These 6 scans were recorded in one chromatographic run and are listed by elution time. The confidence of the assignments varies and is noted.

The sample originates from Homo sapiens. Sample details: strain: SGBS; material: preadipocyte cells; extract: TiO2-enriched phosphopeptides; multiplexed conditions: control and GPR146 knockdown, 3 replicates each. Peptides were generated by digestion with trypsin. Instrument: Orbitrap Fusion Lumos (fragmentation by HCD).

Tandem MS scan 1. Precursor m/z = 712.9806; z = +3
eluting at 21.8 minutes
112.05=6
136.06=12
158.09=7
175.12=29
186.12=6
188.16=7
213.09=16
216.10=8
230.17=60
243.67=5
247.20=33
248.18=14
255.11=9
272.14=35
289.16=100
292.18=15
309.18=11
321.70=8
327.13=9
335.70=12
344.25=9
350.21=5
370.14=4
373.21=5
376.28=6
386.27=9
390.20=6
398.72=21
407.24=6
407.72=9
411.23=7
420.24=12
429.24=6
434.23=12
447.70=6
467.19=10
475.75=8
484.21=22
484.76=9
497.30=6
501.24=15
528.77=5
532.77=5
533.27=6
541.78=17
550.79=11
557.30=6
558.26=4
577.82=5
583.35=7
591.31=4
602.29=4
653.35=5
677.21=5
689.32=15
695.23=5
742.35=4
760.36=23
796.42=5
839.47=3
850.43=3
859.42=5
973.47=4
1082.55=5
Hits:
- (tmt)-RQS(ph)SGS(ph)ATNVASTPDNR (prob. 60%)
- (tmt)-RQS(ph)SGSAT(ph)NVASTPDNR (prob. 30%)
- (tmt)-RQS(ph)S(ph)GSATNVASTPDNR (prob. 5%)
Same sequence; the site is what is uncertain.
Assigned peaks (first sequence): y1 at 175.12 | y2 at 289.16 | y4 at 501.24 | y5 at 602.29 | y6 at 689.32 | y7 at 760.36 | y8 at 859.42 | y9 at 973.47 | b1 at 386.27 | y1-NH3 at 158.09 | y2-NH3 at 272.14 | y4-NH3 at 484.21 | y7-H2O at 742.35 | b2-NH3 at 497.30 | b3-H3PO4 at 583.35 | b3-H3PO4^2 at 292.18 | b4-H3PO4^2 at 335.70 | b6-H3PO4^2 at 447.70 | PD internal at 213.09 | TN internal at 216.10 | PDN internal at 327.13 | intact tag at 230.17

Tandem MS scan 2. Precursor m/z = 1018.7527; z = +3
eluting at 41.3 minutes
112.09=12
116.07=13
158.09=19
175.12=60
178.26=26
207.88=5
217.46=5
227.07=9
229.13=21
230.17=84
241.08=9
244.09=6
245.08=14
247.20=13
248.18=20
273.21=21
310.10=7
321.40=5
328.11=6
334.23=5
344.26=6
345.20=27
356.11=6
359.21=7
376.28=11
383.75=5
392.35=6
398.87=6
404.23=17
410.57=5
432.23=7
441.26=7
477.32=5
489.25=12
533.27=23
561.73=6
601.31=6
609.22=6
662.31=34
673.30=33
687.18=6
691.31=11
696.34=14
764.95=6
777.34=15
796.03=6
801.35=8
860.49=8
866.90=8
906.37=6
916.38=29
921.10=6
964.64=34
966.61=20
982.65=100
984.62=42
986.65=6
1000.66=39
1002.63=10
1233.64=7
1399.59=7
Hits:
- (tmt)-DSGS(ph)DQDLDGAGVRAS(ph)DLEDEESAAR (prob. 90%)
PTMs: a TMT 6/10/11-plex tag on the N-terminus, phosphorylation on S4 and phosphorylation on S16
Intensity explained: 42%
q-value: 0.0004
Order not fixed by the main ion series: S4-L18, S23-A25
Assigned peaks: y1 at 175.12 | y4 at 404.23 | y5 at 533.27 | y6 at 662.31 | y7 at 777.34 | y8 at 906.37 | b1 at 345.20 | b2 at 432.23 | b3 at 489.25 | y1-NH3 at 158.09 | y2-NH3 at 229.13 | b5-H3PO4 at 673.30 | b6-H3PO4 at 801.35 | b7-H3PO4 at 916.38 | DGA internal at 244.09 | immonium R-NH3 at 112.09 | intact tag at 230.17

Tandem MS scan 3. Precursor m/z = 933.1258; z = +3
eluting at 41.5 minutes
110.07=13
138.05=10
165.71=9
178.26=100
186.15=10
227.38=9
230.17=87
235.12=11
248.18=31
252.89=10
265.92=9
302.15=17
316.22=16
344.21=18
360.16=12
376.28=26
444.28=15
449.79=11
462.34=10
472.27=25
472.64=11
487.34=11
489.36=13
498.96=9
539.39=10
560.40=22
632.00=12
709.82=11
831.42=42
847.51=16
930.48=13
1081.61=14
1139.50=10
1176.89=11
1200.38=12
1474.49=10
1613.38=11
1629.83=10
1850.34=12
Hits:
- (tmt)-NQPFDVNTSGYS(ph)PPHTADALK(tmt) (prob. 45%)
- (tmt)-NQPFDVNTS(ph)GYSPPHTADALK(tmt) (prob. 15%)
- (tmt)-NQPFDVNT(ph)SGYSPPHTADALK(tmt) (prob. 15%)
- (tmt)-NQPFDVNTSGY(ph)SPPHTADALK(tmt) (prob. 15%)
Same sequence; the site is what is uncertain.
Assigned peaks (first sequence): y1 at 376.28 | y2 at 489.36 | y3 at 560.40 | y6 at 847.51 | y8 at 1081.61 | b1 at 344.21 | b2 at 472.27 | b5 at 831.42 | b6 at 930.48 | a1 at 316.22 | a2 at 444.28 | PFD internal at 360.16 | immonium H at 110.07 | intact tag at 230.17

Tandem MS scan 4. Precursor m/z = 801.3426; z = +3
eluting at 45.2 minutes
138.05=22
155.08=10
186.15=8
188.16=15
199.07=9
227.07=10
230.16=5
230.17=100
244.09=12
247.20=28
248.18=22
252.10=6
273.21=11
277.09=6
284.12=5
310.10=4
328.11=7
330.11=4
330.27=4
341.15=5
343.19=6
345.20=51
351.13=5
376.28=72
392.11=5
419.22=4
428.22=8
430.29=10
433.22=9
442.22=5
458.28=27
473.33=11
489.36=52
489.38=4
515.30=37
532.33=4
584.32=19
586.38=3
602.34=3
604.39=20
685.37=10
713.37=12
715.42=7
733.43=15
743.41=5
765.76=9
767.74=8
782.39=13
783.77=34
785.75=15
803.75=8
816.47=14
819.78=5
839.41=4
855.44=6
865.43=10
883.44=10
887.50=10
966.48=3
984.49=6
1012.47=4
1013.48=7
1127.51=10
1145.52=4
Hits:
- (tmt)-DIGSES(ph)T(ph)EDQAM(ox)EDIK(tmt) (prob. 70%)
- (tmt)-DIGS(ph)ES(ph)TEDQAM(ox)EDIK(tmt) (prob. 15%)
- (tmt)-DIGS(ph)EST(ph)EDQAM(ox)EDIK(tmt) (prob. 10%)
Same sequence; the site is what is uncertain.
Assigned peaks (first sequence): y1 at 376.28 | y2 at 489.36 | y3 at 604.39 | y4 at 733.43 | b1 at 345.20 | b2 at 458.28 | b3 at 515.30 | b4 at 602.34 | y3-H2O at 586.38 | y4-H2O at 715.42 | y5-CH4SO at 816.47 | y6-CH4SO at 887.50 | b4-H2O at 584.32 | b5-H2O at 713.37 | a2 at 430.29 | M(ox)ED internal at 392.11 | intact tag at 230.17

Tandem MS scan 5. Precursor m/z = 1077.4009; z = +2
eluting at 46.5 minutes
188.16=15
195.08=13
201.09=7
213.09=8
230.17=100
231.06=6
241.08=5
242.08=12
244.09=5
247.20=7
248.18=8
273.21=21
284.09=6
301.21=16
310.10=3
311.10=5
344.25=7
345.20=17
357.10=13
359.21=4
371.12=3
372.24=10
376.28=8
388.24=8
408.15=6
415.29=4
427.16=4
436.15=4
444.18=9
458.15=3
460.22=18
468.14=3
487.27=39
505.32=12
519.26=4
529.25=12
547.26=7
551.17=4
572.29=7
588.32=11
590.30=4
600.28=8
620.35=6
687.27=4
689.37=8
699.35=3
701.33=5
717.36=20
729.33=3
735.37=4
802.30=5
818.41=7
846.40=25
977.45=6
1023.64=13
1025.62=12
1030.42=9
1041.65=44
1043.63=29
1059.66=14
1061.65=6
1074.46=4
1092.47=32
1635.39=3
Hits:
- (tmt)-AADTEEMDIEM(ox)DS(ph)GDEA (prob. 99%)
PTMs: a TMT 6/10/11-plex tag on the N-terminus, oxidation on M11 and phosphorylation on S13
Intensity explained: 44%
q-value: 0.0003
Order not fixed by the main ion series: I9-A17
Assigned peaks: b1 at 301.21 | b2 at 372.24 | b3 at 487.27 | b4 at 588.32 | b5 at 717.36 | b6 at 846.40 | b7 at 977.45 | b8 at 1092.47 | y2-H2O at 201.09 | b5-H2O at 699.35 | b8-H2O at 1074.46 | a1 at 273.21 | a2 at 344.25 | a5 at 689.37 | a6 at 818.41 | intact tag at 230.17

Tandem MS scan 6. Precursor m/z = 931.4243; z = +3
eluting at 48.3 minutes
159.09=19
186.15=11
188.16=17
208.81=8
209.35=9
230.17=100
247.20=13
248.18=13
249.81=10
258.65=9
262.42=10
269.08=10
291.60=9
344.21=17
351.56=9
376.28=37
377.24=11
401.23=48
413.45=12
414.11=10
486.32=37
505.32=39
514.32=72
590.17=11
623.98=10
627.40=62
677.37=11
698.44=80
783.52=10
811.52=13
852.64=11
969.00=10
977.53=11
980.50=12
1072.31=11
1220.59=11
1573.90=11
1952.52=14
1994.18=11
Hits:
- (tmt)-NGILAIEGTGSDVDDDM(ox)S(ph)GDEK(tmt) (prob. 50%)
- (tmt)-NGILAIEGT(ph)GSDVDDDM(ox)SGDEK(tmt) (prob. 20%)
- (tmt)-NGILAIEGTGS(ph)DVDDDM(ox)SGDEK(tmt) (prob. 15%)
Same sequence; the site is what is uncertain.
Assigned peaks (first sequence): y1 at 376.28 | y2 at 505.32 | y4 at 677.37 | b1 at 344.21 | b2 at 401.23 | b3 at 514.32 | b4 at 627.40 | b5 at 698.44 | b6 at 811.52 | a3 at 486.32 | a6 at 783.52 | intact tag at 230.17